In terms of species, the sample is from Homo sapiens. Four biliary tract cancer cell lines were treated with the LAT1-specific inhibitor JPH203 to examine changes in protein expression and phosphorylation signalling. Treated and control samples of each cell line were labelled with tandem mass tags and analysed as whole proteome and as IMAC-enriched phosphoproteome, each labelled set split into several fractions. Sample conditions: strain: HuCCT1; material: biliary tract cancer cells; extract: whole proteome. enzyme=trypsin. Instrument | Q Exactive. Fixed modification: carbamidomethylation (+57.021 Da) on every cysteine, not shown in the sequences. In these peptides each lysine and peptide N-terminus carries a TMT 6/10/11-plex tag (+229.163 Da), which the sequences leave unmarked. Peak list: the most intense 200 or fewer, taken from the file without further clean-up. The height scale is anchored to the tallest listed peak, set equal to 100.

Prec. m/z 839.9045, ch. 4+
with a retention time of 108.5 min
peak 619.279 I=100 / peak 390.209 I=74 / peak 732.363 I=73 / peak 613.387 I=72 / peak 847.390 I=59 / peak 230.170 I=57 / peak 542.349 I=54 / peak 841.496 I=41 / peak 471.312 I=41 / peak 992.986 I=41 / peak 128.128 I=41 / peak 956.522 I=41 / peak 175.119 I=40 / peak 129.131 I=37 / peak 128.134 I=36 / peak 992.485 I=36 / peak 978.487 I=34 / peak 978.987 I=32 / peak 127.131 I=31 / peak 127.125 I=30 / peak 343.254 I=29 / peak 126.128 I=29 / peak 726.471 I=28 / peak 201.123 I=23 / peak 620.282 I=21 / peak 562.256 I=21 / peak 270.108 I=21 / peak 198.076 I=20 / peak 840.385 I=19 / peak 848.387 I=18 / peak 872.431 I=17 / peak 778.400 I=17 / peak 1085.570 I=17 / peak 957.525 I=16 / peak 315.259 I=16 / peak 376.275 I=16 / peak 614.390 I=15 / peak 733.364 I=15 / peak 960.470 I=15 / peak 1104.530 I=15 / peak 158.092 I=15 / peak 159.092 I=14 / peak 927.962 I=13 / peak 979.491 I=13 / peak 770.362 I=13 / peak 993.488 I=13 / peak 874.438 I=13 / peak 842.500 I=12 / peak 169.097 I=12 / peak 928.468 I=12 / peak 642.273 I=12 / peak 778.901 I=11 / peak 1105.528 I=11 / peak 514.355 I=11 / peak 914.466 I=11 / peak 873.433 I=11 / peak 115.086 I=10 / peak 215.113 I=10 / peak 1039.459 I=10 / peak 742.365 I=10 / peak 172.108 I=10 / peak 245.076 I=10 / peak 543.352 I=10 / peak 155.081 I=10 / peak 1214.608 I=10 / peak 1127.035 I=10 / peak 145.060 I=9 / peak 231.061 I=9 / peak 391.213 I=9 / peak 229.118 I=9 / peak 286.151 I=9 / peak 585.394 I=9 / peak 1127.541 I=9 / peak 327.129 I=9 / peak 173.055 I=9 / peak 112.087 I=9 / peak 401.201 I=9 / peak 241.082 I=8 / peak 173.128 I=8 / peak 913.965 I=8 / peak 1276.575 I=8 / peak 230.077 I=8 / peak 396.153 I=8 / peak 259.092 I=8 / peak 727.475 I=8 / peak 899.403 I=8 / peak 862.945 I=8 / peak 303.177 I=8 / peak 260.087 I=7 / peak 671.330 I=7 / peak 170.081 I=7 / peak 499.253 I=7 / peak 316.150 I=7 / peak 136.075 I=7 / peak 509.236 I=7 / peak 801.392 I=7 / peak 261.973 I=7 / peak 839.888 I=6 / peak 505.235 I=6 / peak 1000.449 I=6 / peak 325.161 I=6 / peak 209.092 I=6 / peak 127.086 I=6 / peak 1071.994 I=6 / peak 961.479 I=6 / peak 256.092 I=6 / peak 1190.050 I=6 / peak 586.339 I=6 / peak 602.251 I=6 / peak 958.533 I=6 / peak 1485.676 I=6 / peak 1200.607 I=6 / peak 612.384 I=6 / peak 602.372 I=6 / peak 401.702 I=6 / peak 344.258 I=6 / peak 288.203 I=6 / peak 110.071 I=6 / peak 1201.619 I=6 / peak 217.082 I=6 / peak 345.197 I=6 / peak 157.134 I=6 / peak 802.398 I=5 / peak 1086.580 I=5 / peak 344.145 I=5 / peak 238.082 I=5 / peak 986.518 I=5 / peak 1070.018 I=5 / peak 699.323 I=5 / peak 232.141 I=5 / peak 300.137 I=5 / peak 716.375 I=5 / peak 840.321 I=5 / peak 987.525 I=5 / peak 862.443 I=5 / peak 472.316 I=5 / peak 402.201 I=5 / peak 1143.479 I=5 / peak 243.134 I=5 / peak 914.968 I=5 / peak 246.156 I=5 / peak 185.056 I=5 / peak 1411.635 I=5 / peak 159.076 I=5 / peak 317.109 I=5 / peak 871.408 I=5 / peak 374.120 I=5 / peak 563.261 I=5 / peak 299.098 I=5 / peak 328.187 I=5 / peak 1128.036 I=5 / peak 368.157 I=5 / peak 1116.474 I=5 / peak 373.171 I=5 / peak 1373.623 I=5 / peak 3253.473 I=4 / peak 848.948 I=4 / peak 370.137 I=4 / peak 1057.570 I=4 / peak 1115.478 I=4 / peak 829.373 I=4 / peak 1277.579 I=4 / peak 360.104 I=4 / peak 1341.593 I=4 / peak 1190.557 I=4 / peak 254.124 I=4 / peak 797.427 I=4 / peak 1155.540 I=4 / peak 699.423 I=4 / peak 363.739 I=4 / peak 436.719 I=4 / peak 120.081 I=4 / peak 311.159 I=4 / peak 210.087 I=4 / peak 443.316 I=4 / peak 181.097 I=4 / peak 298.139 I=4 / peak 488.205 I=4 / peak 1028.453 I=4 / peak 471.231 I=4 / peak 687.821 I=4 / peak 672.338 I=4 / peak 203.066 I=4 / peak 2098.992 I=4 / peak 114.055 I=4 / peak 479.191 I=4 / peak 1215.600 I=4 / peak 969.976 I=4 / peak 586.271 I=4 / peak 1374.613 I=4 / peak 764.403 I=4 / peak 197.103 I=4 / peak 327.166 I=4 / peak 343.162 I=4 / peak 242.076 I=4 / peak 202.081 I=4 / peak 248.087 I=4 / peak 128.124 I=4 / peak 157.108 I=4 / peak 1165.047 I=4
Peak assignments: {"175.119": "y1", "232.141": "y2", "303.177": "y3", "390.209": "y4", "505.235": "y5", "562.256": "y6", "619.279": "y7", "732.363": "y8", "847.390": "y9", "960.470": "y10", "1104.530": "y12", "1276.575": "y14", "1373.623": "y15", "1071.994": "y23^2+", "343.254": "b1", "471.312": "b2", "542.349": "b3", "613.387": "b4", "726.471": "b5", "956.522": "b7", "1085.570": "b8", "1214.608": "b9", "778.400": "b13^2+", "862.443": "b15^2+", "927.962": "b16^2+", "992.485": "b17^2+", "1127.035": "b20^2+", "1155.540": "b21^2+", "157.108": "y1-H2O", "158.092": "y1-NH3", "215.113": "y2-NH3", "286.151": "y3-NH3", "488.205": "y5-NH3", "602.251": "y7-NH3", "829.373": "y9-H2O", "1190.050": "b22-H2O^2+", "315.259": "a1", "443.316": "a2", "514.355": "a3", "585.394": "a4", "1057.570": "a8", "127.086": "PG-CO internal", "145.060": "GS internal", "155.081": "PG internal", "159.076": "SA internal", "169.097": "PA internal", "173.055": "GN[+0.9840] internal", "173.128": "SL-CO internal", "185.056": "DS-H2O internal", "201.123": "SL internal", "203.066": "DS internal", "217.082": "DE-CO internal", "229.118": "LD internal", "230.077": "GN[+0.9840]G internal", "231.061": "DD internal", "241.082": "EE-H2O internal", "242.076": "N[+0.9840]GS-H2O internal", "245.076": "DE internal", "259.092": "EE internal", "260.087": "N[+0.9840]GS internal", "270.108": "PGN[+0.9840] internal", "298.139": "SLD-H2O internal", "300.137": "PAM internal", "316.150": "SLD internal", "317.109": "GN[+0.9840]GS internal", "327.129": "PGN[+0.9840]G internal", "343.162": "DLGG internal", "344.145": "LDD internal", "360.104": "DDE internal", "373.171": "N[+0.9840]GSL internal", "374.120": "DEE internal", "112.087": "Imm-R-NH3", "230.170": "intact tag", "126.128": "reporter ion", "127.125": "reporter ion", "127.131": "reporter ion", "128.124": "reporter ion", "128.128": "reporter ion", "128.134": "reporter ion", "129.131": "reporter ion", "344.258": "b1 M+1", "391.213": "y4 M+1", "472.316": "b2 M+1", "543.352": "b3 M+1", "563.261": "y6 M+1", "614.390": "b4 M+1", "620.282": "y7 M+1", "727.475": "b5 M+1", "733.364": "y8 M+1", "778.901": "b13^2+ M+1", "848.387": "y9 M+1", "862.945": "b15^2+ M+1", "928.468": "b16^2+ M+1", "957.525": "b7 M+1", "958.533": "b7 M+2", "961.479": "y10 M+1", "992.986": "b17^2+ M+1", "993.488": "b17^2+ M+2", "1086.580": "b8 M+1", "1105.528": "y12 M+1", "1127.541": "b20^2+ M+1", "1128.036": "b20^2+ M+2", "1190.557": "b22-H2O^2+ M+1", "1277.579": "y14 M+1"}
Assignment: LQAALDDEEAGGRPAMEPGN[+0.9840]GSLDLGGDSAGR, 0.90
Calculated monoisotopic mass: 3355.5789 Da
Mass error: +3.0 ppm
Backbone bonds with an ion: 25 of 31
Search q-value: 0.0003
Protein match: Heterogeneous nuclear ribonucleoprotein U (HNRNPU, Q00839)
Position in protein: 38-69
Precursor neutral mass: 3355.589 Da